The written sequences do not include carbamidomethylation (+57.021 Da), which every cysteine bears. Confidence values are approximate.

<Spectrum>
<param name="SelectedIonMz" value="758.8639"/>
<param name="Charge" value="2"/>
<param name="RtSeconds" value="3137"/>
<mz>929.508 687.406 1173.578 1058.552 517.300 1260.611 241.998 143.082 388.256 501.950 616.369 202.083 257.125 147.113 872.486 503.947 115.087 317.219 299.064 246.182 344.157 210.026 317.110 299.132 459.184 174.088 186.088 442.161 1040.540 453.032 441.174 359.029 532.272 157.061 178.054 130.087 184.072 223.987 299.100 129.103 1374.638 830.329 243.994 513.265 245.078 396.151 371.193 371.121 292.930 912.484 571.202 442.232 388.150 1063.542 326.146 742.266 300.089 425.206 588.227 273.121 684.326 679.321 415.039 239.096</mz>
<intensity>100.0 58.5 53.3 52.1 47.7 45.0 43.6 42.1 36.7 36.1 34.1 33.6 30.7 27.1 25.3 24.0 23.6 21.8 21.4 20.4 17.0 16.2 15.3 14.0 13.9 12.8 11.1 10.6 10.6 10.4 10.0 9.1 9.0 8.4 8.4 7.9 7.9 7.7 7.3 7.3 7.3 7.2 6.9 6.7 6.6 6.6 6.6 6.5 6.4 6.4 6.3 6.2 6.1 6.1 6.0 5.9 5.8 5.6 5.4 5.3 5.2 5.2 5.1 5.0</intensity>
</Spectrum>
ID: AANSDEGNAAVEAAVK (prob. 0.99)
Chemical formula: C61H101N19O26
Theoretical neutral mass: 1515.7165 Da
Mass error: -2.2 ppm
Matched intensity: 75%
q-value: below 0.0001
Order not fixed by the main ion series: N8-A9
Ion assignments:
m/z 147.113: y1
m/z 246.182: y2
m/z 317.219: y3
m/z 388.256: y4
m/z 517.300: y5
m/z 616.369: y6
m/z 687.406: y7
m/z 872.486: y9
m/z 929.508: y10
m/z 1058.552: y11
m/z 1173.578: y12
m/z 1260.611: y13
m/z 143.082: b2
m/z 257.125: b3
m/z 344.157: b4
m/z 459.184: b5
m/z 588.227: b6
m/z 830.329: b9
m/z 129.103: y1-18
m/z 130.087: y1-17
m/z 912.484: y10-17
m/z 1040.540: y11-18
m/z 679.321: y14-17(2+)
m/z 326.146: b4-18
m/z 441.174: b5-18
m/z 442.161: b5-17
m/z 571.202: b6-17
m/z 742.266: b8-17
m/z 115.087: a2
m/z 174.088: NS-28 internal
m/z 184.072: NS-18 internal
m/z 186.088: AN internal
m/z 202.083: NS internal
m/z 245.078: DE internal
m/z 273.121: ANS internal
m/z 299.100: NSD-18 internal
m/z 317.110: NSD internal
m/z 371.193: AAVE internal
m/z 388.150: ANSD internal

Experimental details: Cleaved with trypsin. The mass spectrometer used for acquisition was Q Exactive.